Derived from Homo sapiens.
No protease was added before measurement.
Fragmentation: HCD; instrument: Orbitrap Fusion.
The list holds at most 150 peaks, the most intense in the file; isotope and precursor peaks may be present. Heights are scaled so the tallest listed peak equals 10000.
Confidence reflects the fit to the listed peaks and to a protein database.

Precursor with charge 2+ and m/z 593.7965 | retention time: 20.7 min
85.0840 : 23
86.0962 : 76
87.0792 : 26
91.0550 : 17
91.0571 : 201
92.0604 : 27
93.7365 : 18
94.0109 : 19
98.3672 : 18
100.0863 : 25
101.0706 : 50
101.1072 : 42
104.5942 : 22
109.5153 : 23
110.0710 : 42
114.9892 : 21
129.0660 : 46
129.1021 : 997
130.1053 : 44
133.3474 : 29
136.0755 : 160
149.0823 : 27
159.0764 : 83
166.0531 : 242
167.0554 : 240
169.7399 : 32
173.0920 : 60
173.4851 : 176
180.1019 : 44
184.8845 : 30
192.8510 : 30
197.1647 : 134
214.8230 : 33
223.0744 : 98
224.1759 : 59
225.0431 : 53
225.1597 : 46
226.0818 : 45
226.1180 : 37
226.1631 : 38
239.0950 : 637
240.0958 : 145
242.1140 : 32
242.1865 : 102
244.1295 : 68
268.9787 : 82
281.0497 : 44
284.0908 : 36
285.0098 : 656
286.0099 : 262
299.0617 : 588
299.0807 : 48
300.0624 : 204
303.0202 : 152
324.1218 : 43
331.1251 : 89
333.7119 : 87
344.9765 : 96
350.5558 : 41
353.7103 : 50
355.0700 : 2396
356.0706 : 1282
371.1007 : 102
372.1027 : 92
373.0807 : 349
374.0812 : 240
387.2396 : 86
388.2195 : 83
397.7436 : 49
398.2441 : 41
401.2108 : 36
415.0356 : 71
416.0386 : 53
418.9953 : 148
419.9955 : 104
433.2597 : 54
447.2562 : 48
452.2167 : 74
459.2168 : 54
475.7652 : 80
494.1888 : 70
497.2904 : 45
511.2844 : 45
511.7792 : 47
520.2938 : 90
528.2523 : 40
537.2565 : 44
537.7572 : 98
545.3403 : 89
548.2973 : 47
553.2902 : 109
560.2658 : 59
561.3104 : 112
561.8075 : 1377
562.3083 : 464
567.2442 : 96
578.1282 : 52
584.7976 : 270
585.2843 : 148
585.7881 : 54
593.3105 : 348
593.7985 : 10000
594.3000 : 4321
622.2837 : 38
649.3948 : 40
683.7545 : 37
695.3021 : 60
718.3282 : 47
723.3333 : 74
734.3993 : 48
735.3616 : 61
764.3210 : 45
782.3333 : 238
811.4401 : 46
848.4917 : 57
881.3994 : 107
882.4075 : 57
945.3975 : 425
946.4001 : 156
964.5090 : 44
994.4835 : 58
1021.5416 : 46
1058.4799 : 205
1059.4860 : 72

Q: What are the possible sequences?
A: KLYSQDKTGM[Oxidation] (confidence 90%)

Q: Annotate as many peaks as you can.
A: 166.0531 is y1, 223.0744 is y2, 324.1218 is y3, 452.2167 is y4, 567.2442 is y5, 695.3021 is y6, 782.3333 is y7, 945.3975 is y8, 1058.4799 is y9, 242.1865 is b2, 735.3616 is b6, 964.5090 is b8, 159.0764 is y2-CH4SO, 764.3210 is y7-H2O, 881.3994 is y8-CH4SO, 994.4835 is y9-CH4SO, 224.1759 is b2-H2O, 225.1597 is b2-NH3, 387.2396 is b3-H2O, 388.2195 is b3-NH3, 101.1072 is a1, 585.2843 is prec-NH3^2, 331.1251 is internal SQD, 459.2168 is internal SQDK, 494.1888 is internal YSQD, 86.0962 is imm L/I, 101.0706 is imm Q, 136.0755 is imm Y, 585.7881 is prec-NH3^2 iso1, 882.4075 is y8-CH4SO iso1, 946.4001 is y8 iso1, 1059.4860 is y9 iso1